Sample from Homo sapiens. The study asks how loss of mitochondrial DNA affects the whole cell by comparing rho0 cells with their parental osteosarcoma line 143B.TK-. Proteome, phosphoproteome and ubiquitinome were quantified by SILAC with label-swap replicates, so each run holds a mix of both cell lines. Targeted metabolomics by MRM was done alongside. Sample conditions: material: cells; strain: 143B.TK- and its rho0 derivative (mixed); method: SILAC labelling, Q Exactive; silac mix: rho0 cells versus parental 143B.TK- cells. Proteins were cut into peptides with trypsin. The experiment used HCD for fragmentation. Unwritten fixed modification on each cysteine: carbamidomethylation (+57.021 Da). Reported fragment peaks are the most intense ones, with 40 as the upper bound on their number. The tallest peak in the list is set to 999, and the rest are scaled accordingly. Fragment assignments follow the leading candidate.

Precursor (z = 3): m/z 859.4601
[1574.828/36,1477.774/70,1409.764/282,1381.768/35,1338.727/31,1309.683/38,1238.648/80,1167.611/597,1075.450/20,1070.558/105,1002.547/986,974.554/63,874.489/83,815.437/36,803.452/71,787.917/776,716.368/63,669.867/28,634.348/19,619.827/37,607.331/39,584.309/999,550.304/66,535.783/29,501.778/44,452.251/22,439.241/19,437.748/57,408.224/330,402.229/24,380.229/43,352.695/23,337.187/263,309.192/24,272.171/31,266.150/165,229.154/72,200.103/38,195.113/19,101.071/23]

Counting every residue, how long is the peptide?
28 residues in total.

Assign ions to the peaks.
101.071 Imm-Q | 195.113 internal-PP | 200.103 internal-AQ | 266.150 internal-PAP | 272.171 y2 | 337.187 internal-PPAA | 352.695 b7++ | 402.229 b8++ | 408.224 y9++ | 437.748 b9++ | 439.241 b4 | 452.251 internal-PPSAV | 501.778 b10++ | 535.783 y12++ | 550.304 b11++ | 584.309 y13++ | 607.331 b6 | 619.827 y14++ | 634.348 b13++ | 669.867 b14++ | 716.368 y8 | 787.917 y18++ | 803.452 b8 | 815.437 y9 | 874.489 b9 | 974.554 a10 | 1002.547 b10 | 1070.558 y12 | 1167.611 y13 | 1238.648 y14 | 1309.683 y15 | 1338.727 b14 | 1381.768 a15 | 1409.764 b15 | 1477.774 y17 | 1574.828 y18

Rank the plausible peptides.
#1 (carb)-AAPRPAPVAQPPAAAPPSAVGSSAAAPR	high

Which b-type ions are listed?
b4, b6, b7, b8, b9, b10, b11, b13, b14 and b15.

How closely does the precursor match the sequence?
The calculated value is m/z 859.4612, and the resulting error is -1.3 ppm.

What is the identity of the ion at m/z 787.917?
The ion y18++ accounts for m/z 787.917: the last 18 residues (PPAAAPPSAVGSSAAAPR), charge 2+.